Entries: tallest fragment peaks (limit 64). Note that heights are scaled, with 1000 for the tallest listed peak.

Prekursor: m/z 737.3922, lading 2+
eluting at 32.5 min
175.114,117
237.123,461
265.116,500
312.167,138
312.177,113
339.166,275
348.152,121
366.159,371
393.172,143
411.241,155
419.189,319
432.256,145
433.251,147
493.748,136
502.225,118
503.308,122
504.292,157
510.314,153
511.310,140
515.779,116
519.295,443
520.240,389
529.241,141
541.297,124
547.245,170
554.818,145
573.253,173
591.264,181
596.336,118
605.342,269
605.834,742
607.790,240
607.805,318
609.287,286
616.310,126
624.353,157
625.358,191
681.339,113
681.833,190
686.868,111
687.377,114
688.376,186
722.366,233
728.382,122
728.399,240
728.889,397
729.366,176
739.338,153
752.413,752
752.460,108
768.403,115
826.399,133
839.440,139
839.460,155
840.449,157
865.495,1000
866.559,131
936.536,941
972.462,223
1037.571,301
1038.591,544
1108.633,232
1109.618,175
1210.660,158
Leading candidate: TYTATAIQNVVHR, confident
Modifications: none; Molecular formula: C64H104N20O20; Mass error: -2.5 ppm; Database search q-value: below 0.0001; Protein: Integrin alpha-X (ITGAX, P20702); Peptide ends: one end was not made by the enzyme
Matched peaks: 312.177 -> y2 | 411.241 -> y3 | 510.314 -> y4 | 624.353 -> y5 | 752.413 -> y6 | 865.495 -> y7 | 433.251 -> y7^2 | 936.536 -> y8 | 1037.571 -> y9 | 519.295 -> y9^2 | 1108.633 -> y10 | 554.818 -> y10^2 | 605.342 -> y11^2 | 686.868 -> y12^2 | 265.116 -> b2 | 366.159 -> b3 | 609.287 -> b6 | 722.366 -> b7 | 596.336 -> y11-H2O^2 | 348.152 -> b3-H2O | 419.189 -> b4-H2O | 520.240 -> b5-H2O | 237.123 -> a2 | 728.382 -> prec-H2O^2 | 728.889 -> prec-NH3^2

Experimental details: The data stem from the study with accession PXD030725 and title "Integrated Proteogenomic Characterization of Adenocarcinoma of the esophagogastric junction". In terms of species, the sample is from Homo sapiens. Proteomic and phosphoproteomic profiling of esophagogastric junction adenocarcinoma tumors and paired normal adjacent tissues from patients. The design supports tumor versus normal adjacent tissue comparisons and comparison of proteomic subtypes among tumors. Sample conditions: material: esophagogastric junction tissue. Cleavage enzyme: trypsin. Recorded on autoflex.